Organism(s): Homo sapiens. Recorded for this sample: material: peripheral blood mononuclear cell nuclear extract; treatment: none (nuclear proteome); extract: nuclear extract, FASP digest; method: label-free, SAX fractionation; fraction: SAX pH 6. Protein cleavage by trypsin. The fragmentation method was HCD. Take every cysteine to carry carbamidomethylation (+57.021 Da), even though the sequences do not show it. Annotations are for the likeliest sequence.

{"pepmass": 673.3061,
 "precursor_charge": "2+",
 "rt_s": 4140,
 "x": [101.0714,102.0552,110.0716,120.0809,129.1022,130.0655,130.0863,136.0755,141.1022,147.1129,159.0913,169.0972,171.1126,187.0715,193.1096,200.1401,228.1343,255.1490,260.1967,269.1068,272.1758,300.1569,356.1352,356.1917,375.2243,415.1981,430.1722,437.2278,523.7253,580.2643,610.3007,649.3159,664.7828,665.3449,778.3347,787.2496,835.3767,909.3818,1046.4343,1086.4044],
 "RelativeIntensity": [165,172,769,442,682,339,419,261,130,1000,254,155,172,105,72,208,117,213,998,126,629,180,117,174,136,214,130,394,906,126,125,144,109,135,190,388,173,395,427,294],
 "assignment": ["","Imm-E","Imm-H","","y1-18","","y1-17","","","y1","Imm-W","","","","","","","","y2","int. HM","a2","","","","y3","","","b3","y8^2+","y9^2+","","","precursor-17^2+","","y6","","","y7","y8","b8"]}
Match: WIHMCNEDIK, probability 99%
Modifications: only the fixed ones
Error: +1.6 ppm
Backbone bonds with an ion: 7 of 9
Source protein: Conserved oligomeric Golgi complex subunit 1 (COG1, Q8WTW3)
Position in protein: 354-363
Precursor neutral mass: 1344.598 Da
Residues whose order the peaks leave open: C5-E7